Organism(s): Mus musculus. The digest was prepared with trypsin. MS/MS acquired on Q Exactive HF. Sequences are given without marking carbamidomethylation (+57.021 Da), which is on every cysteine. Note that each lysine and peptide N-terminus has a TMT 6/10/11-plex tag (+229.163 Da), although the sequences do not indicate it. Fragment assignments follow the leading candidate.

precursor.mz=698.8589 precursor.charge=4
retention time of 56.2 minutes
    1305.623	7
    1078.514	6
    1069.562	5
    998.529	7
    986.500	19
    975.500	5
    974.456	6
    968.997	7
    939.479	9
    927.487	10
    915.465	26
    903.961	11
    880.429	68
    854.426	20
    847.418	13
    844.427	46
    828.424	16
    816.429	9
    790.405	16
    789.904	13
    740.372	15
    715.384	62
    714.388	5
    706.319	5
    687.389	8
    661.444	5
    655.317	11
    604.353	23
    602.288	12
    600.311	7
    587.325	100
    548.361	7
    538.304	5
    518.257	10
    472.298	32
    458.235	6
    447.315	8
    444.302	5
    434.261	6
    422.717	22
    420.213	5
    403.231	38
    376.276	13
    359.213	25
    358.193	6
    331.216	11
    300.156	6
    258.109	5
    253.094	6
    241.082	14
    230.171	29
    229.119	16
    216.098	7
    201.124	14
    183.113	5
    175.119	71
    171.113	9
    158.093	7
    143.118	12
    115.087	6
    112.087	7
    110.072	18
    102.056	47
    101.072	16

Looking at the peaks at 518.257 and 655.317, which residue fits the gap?
Here the gap is 137.060, a match for histidine (H) with its residue mass of 137.059.

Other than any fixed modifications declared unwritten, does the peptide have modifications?
None to report.

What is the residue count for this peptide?
Number of residues: 22.

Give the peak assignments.
- 587.325: b3
- 175.119: y1
- 880.429: y7
- 715.384: b4
- 102.056: imm(E)
- 844.427: b5
- 403.231: y3
- 472.298: b2
- 230.171: cleaved tag
- 915.465: b6
- 359.213: b1
- 854.426: y14^2+
- 986.500: b7
- 110.072: imm(H)
- 229.119: int ID
- 101.072: imm(Q)
- 790.405: y13^2+ M+1
- 740.372: y12^2+
- 201.124: int ID-28
- 789.904: y13^2+
- 143.118: int AV-28
- 331.216: a1
- 655.317: y5
- 903.961: y15^2+
- 518.257: y4
- 939.479: y16^2+
- 816.429: a5
- 171.113: int AV
- 687.389: a4
- 216.098: int SQ
- 158.093: y1-17
- 112.087: imm(R-17)
- 253.094: int HD
- 300.156: int AVE
- 706.319: int PQHDLD
- 258.109: int QE
- 444.302: a2

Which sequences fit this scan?
EIDQEAAVEVSQLRDPQHDLDR, probability 99%

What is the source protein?
Cytochrome b-c1 complex subunit Rieske, mitochondrial (Uqcrfs1, Q9CR68), residues 183 to 204.